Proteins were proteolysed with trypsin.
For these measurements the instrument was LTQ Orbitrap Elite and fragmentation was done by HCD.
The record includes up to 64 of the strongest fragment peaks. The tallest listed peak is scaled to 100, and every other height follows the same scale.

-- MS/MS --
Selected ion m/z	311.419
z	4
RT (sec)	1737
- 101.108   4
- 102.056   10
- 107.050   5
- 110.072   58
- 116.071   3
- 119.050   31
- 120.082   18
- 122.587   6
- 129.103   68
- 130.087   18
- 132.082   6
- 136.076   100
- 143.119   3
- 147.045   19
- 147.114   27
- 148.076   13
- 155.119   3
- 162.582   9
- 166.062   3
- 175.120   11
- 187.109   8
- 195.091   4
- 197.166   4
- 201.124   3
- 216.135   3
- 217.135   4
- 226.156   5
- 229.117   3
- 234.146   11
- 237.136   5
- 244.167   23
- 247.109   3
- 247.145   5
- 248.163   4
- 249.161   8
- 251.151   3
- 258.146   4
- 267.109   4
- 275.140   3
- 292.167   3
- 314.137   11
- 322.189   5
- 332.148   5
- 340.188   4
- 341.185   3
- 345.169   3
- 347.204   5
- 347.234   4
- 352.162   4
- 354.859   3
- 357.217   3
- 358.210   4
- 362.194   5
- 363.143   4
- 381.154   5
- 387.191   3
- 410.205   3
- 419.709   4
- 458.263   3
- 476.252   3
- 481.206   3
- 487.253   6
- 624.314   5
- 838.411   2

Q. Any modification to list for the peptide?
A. None.

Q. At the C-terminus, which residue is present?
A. K, lysine.

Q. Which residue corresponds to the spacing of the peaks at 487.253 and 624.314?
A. The residue mass of histidine (H) is 137.059, which matches the gap of 137.061.

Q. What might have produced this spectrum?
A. YKIDVHENPK (99%)

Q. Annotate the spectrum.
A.
147.114 y(1)
244.167 y(2)
122.587 y(2)++
358.210 y(3)
487.253 y(4)
624.314 y(5)
362.194 y(6)++
838.411 y(7)
419.709 y(7)++
476.252 y(8)++
292.167 b(2)
129.103 y(1)-H2O
130.087 y(1)-NH3
226.156 y(2)-H2O
341.185 y(3)-NH3
275.140 b(2)-NH3
201.124 int. ID-CO
229.117 int. ID
237.136 int. VH
267.109 int. HE
352.162 int. DVH
357.217 int. KID
363.143 int. HEN-H2O
381.154 int. HEN
481.206 int. DVHE
101.108 immonium K
102.056 immonium E
110.072 immonium H
136.076 immonium Y

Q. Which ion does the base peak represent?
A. The ion observed at m/z 136.076 is immonium Y. It represents the immonium ion of tyrosine.

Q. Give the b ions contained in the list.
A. b2.